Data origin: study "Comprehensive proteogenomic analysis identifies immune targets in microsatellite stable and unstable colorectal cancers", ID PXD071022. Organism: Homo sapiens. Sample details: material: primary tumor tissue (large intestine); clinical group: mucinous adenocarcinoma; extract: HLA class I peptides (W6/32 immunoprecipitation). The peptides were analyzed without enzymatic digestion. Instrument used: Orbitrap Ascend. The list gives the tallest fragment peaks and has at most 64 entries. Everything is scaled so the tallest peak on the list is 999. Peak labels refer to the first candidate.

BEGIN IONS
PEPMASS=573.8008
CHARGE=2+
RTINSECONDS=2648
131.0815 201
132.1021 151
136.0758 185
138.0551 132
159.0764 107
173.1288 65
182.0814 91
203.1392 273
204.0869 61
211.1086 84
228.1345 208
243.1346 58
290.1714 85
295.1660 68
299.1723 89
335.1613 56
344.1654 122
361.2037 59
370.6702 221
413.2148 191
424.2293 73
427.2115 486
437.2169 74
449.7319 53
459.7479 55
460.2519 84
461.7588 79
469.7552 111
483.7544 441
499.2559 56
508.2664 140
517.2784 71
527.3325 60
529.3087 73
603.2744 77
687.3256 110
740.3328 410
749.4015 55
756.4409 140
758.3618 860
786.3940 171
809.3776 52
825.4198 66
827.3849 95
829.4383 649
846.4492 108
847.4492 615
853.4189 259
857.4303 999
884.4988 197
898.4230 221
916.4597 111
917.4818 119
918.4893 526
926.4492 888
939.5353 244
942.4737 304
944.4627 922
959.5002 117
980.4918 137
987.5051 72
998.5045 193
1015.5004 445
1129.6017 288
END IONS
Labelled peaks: 132.1021 (y1 +L), 203.1392 (y2 +A), 290.1714 (y3 +S), 758.3618 (b7), 857.4303 (b8 +V), 944.4627 (b9 +S), 1015.5004 (b10 +A), 926.4492 (b9-H2O), 829.4383 (a8), 987.5051 (a10), 131.0815 (internal SA-CO), 159.0764 (internal SA), 228.1345 (internal QV), 687.3256 (internal PMRSSQ)
Best match: APMRSSQVSAL (confidence 0.99)
Modifications: none
Mass error: +0.7 ppm
Explained intensity: 43%
Residues the ladder does not order: A1-Q7
Further peaks fit a co-eluting peptide: STEERHLLY, charge 2, m/z 574.29; its peaks: 182.0814 (y1), 295.1660 (y2), 603.2744 (b5), 740.3328 (b6), 853.4189 (b7), 959.5002 (y7)